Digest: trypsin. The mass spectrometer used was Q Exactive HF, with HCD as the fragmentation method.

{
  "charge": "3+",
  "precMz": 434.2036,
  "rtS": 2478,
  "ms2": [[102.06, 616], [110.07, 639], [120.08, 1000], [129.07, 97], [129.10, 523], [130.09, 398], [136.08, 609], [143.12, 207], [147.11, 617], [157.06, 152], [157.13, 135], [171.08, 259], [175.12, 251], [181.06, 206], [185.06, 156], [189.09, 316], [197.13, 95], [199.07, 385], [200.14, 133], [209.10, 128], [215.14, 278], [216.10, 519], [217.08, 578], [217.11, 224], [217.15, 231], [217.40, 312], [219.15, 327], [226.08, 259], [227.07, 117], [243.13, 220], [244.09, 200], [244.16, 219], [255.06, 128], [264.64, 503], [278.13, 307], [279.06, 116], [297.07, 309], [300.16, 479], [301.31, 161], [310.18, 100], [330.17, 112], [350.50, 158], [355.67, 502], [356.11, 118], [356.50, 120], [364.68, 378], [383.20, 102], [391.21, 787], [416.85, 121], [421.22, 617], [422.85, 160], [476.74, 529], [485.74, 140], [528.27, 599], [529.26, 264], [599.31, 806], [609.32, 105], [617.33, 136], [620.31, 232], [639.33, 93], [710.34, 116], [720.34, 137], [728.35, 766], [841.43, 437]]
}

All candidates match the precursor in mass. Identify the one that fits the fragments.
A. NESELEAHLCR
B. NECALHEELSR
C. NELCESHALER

Which one? A, NESELEAHLCR.

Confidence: 99%
Marked peaks:
immonium E: 102.06
immonium H: 110.07
y1: 175.12
int ES-CO: 189.09
int ES-H2O: 199.07
int AH: 209.10
int EL-CO: 215.14
a2: 216.10
int ES: 217.08
b2-H2O: 226.08
b2-NH3: 227.07
int EL: 243.13
b2: 244.09
y4++: 264.64
y2: 278.13
y5++: 300.16
int SEL: 330.17
y6-H2O++: 355.67
y6++: 364.68
y3: 391.21
y7++: 421.22
y8-H2O++: 476.74
y8++: 485.74
y4: 528.27
y9++: 529.26
y5: 599.31
y6-H2O: 710.34
y6: 728.35
y7: 841.43